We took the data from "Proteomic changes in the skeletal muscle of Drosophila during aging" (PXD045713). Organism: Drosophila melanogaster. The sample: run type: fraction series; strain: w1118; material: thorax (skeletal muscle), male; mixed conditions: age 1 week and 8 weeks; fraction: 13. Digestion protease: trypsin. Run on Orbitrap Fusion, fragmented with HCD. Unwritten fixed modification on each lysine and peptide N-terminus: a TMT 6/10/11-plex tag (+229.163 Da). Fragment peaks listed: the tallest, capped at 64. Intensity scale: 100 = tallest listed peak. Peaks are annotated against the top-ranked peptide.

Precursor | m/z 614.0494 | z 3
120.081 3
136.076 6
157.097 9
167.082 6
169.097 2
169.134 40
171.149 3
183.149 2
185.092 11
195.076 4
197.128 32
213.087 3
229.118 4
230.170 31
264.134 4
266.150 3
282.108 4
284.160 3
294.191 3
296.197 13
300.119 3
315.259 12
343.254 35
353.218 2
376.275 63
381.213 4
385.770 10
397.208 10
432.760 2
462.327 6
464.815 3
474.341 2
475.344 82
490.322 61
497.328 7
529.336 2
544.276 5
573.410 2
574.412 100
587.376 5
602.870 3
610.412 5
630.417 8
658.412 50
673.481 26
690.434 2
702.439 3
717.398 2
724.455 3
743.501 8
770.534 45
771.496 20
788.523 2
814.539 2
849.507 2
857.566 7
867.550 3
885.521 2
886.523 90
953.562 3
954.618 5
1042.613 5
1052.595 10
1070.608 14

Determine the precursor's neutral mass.
A neutral mass of 1839.126 Da follows from (m/z − 1.00728) × 3.

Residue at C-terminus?
Residue: lysine (K).

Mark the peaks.
574.412 -> y_3, 886.523 -> b_6, 475.344 -> y_2, 376.275 -> y_1, 490.322 -> b_2, 658.412 -> b_4, 770.534 -> y_5, 169.134 -> int. PV-CO, 343.254 -> b_1, 197.128 -> int. PV, 230.170 -> intact tag, 673.481 -> y_4, 771.496 -> b_5, 1070.608 -> b_8, 296.197 -> int. PVV, 315.259 -> a_1, 185.092 -> int. PS, 1052.595 -> b_8-H2O, 385.770 -> y_5 2+, 397.208 -> int. PALD, 157.097 -> int. PS-CO, 630.417 -> a_4, 743.501 -> a_5, 857.566 -> y_6, 462.327 -> a_2, 167.082 -> int. PS-H2O, 1042.613 -> a_8, 954.618 -> y_7, 587.376 -> b_3, 229.118 -> int. LD, 381.213 -> int. PSPV, 282.108 -> int. DPS-H2O, 120.081 -> imm(F), 213.087 -> int. DP, 284.160 -> int. SPV, 300.119 -> int. DPS, 266.150 -> int. SPV-H2O, 169.097 -> int. PA

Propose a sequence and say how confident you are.
IFPALDPSPVVVK [high, 99%]

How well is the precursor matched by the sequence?
m/z (calc) = 614.0498; error = -0.6 ppm.

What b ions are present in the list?
b1, b2, b3, b4, b5, b6 and b8.